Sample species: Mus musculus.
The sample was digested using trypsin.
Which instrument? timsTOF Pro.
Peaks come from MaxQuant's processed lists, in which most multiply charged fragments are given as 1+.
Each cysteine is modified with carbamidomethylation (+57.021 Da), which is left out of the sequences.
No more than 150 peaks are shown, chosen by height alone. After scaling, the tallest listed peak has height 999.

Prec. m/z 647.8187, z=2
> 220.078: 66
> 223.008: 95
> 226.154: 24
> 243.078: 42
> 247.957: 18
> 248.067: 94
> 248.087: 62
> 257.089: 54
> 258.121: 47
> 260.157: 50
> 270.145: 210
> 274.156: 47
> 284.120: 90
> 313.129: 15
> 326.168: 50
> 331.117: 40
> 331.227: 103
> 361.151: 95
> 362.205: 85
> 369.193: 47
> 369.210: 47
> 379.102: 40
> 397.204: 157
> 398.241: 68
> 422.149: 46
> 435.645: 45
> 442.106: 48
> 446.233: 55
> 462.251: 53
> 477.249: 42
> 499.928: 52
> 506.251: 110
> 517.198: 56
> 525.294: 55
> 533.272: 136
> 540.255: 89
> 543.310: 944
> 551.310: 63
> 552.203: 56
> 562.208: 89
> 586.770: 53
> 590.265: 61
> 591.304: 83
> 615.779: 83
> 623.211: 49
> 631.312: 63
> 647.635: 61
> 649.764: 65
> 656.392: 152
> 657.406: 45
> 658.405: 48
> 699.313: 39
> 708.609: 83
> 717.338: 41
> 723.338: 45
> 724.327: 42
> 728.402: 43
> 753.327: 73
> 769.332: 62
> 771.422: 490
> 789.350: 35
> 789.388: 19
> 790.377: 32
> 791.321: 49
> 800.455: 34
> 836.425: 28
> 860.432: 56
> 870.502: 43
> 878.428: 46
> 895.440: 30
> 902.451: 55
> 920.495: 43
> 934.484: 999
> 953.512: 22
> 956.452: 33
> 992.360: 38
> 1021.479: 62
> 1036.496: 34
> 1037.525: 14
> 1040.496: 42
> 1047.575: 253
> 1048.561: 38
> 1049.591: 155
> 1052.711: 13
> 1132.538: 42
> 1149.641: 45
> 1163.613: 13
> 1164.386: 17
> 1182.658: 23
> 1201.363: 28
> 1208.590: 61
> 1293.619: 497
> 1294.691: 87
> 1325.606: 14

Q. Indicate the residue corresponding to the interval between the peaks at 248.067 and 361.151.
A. Between the peaks lies a gap of 113.084, matching leucine or isoleucine (L/I), for which the residue mass is 113.084.

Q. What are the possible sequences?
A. SCLYDIPDALK
Assignment confidence: confident, 99%

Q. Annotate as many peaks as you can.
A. 220.078 [a2], 248.067 [b2], 284.120 [internal-PDA], 326.168 [internal-DIP], 331.227 [y3], 361.151 [b3], 397.204 [internal-IPDA], 525.294 [y5-H2O], 543.310 [y5], 656.392 [y6], 771.422 [y7], 934.484 [y8], 1047.575 [y9]

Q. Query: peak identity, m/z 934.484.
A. m/z 934.484: y8, the last 8 residues (YDIPDALK), charge 1+.